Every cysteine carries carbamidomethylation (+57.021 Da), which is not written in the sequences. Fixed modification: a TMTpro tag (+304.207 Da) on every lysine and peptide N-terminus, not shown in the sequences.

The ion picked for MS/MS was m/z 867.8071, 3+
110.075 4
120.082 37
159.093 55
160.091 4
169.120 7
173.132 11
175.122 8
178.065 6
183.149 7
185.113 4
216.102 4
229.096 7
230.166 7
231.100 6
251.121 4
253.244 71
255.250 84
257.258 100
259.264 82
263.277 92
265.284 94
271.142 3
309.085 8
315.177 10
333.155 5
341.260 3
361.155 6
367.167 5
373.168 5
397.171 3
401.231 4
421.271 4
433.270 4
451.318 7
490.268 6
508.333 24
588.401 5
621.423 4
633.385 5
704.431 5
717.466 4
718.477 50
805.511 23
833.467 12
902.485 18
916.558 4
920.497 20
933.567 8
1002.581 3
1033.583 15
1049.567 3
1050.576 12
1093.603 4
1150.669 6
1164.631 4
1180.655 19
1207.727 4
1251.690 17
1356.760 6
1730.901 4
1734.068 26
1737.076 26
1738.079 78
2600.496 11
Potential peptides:
* QSLAESLFAWACQSPLGK | 0.99
Mods: only the fixed ones
Formula: C105[13C]14H187N25[15N]4O33S
Share of listed intensity explained: 28%
Precursor neutral mass: 2600.399 Da
Peak annotations:
| m/z | ion |
|---|---|
| 451.318 | y1 |
| 508.333 | y2 |
| 621.423 | y3 |
| 718.477 | y4 |
| 805.511 | y5 |
| 933.567 | y6 |
| 1093.603 | y7 |
| 1164.631 | y8 |
| 433.270 | b1 |
| 633.385 | b3 |
| 704.431 | b4 |
| 833.467 | b5 |
| 920.497 | b6 |
| 1033.583 | b7 |
| 1180.655 | b8 |
| 1251.690 | b9 |
| 902.485 | b6-H2O |
| 120.082 | imm F |
| 159.093 | imm W |

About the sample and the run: Organism(s): Cricetulus griseus. Sample details: run type: fraction series; strain: CHO-K1 GS; material: cells; extract: tryptic peptides, high pH reversed-phase fraction; fraction: fraction 4. Proteins were cut into peptides with trypsin. The peptides were measured on timsTOF Pro.